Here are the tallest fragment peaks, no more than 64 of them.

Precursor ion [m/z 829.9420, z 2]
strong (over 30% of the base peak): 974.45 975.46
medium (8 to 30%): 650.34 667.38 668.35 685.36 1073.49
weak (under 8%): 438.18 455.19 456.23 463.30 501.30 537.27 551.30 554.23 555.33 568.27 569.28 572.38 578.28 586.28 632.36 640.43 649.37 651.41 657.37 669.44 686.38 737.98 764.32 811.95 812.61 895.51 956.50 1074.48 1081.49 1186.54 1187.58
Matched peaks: 578.28 -> y6, 764.32 -> y7, 974.45 -> y9, 1073.49 -> y10, 537.27 -> y10^2, 1186.54 -> y11, 586.28 -> b6, 685.36 -> b7, 895.51 -> b9, 568.27 -> b6-H2O, 569.28 -> b6-NH3, 667.38 -> b7-H2O, 668.35 -> b7-NH3, 669.44 -> b7-NH3+i, 686.38 -> b7+i, 975.46 -> y9+i, 1074.48 -> y10+i, 1187.58 -> y11+i
Proposed sequence: ALSSNLVPLWDSATGK, 90%
Elemental formula: C74H119N19O24; Mass error: +1.2 ppm; Intensity explained: 85%; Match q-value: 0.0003; Protein: Nodule lectin (NLEC1, Q40987); Location: 82-97; Species: Pisum sativum; Measured neutral mass: 1657.869 Da

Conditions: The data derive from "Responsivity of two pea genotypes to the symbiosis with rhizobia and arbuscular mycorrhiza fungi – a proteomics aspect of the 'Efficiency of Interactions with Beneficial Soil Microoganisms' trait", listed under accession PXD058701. Species of origin: Lathyrus oleraceus. The study compares root proteome responses of a highly symbiotically responsive pea genotype (k-8274) and a low-responsive genotype (k-3358) grown in non-sterile soil. Plants were left uninoculated, given mineral nitrogen, inoculated with rhizobia, or co-inoculated with rhizobia and arbuscular mycorrhizal fungi, and roots were harvested after four weeks. This deposit holds only a subset of runs (control and rhizobia plus AMF). Proteins were cut into peptides with trypsin. Mass spectrometer: LTQ Orbitrap. Fragmentation method: CID. The fragment scans are low resolution (about ±0.5 m/z).